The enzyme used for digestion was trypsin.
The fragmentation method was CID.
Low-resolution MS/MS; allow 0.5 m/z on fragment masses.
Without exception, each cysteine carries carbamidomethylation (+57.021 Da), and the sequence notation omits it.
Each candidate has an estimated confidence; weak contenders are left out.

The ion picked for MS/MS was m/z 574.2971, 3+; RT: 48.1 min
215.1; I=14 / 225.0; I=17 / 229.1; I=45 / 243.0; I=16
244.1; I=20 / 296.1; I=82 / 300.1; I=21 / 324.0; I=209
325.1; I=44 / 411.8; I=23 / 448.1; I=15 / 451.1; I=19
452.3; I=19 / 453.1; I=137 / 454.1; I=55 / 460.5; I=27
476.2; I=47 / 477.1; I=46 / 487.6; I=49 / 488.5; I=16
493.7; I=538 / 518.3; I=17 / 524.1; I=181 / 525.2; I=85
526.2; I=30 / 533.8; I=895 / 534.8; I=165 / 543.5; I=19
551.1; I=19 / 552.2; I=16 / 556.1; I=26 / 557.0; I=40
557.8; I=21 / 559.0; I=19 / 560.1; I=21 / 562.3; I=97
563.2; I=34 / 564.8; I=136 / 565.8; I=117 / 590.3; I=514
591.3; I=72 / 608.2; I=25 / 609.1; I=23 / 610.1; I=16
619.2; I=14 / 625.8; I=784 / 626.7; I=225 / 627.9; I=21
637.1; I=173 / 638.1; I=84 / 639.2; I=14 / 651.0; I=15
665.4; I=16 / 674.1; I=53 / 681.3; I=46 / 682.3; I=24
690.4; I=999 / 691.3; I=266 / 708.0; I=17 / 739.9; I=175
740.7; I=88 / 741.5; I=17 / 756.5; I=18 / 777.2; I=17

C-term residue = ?
Arginine, written R.

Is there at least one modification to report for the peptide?
Nope.

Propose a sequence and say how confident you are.
ELVEAIDEENKYIR
Certainty: 0.99
Alternatives: none found

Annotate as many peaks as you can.
690.4: y11^2, 533.8: y8^2, 625.8: y10^2, 493.7: y12^3, 590.3: y9^2, 324.0: b3-H2O, 524.1: b5-H2O, 739.9: y12^2, 562.3: y4-NH3, 525.2: b5-H2O 13C, 476.2: y7^2, 563.2: y4-NH3 13C

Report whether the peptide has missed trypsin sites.
1 left uncut: after K11.

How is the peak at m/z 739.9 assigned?
Ion y12^2 is the peak at m/z 739.9: the last 12 residues (VEAIDEENKYIR), charge 2+.